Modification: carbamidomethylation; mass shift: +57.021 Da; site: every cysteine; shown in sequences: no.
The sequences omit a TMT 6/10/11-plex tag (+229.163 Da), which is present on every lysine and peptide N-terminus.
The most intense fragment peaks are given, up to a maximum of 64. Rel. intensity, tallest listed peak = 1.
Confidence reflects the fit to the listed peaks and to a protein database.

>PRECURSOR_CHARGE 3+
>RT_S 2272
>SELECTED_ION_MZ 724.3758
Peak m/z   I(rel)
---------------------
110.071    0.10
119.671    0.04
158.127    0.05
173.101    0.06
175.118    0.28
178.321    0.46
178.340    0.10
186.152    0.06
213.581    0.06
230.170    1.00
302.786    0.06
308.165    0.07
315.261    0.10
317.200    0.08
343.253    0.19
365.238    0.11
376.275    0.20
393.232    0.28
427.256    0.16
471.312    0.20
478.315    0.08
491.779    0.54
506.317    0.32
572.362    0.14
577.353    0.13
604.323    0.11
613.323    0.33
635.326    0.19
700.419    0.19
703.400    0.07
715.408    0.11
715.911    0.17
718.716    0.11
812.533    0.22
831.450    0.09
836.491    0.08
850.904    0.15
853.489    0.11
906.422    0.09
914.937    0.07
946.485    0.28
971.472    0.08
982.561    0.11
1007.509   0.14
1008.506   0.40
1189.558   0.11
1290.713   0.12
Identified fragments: 175.118 [y1] | 230.170 [intact tag] | 315.261 [a1] | 343.253 [b1] | 427.256 [y5²⁺] | 471.312 [b2] | 491.779 [y6²⁺] | 572.362 [b3] | 604.323 [y8-H2O²⁺] | 613.323 [y8²⁺] | 700.419 [b4] | 831.450 [b5] | 836.491 [y5-NH3] | 850.904 [y12²⁺] | 906.422 [y13-NH3²⁺] | 914.937 [y13²⁺] | 946.485 [b6] | 982.561 [y6] | 1189.558 [b8]
Leading candidate: LQTQMDQDEGTKYR, near certain
Formula: C86[13C]8H153N23[15N]2O31S; Monoisotopic mass: 2170.1094 Da; Intensity explained: 52%; Cleavages seen: 9 of 13; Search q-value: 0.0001; Protein match: Conserved oligomeric Golgi complex subunit 3 (COG3, Q96JB2); Protein positions: 115-128; Observed mass: 2170.106 Da; Stretches of unproven order: Q7-D8, G10-Y13

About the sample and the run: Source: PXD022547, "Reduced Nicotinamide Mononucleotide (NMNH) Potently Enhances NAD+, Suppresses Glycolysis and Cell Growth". Material from Homo sapiens was analysed. The enzyme used for digestion was trypsin. Setup: Orbitrap Fusion Lumos, HCD.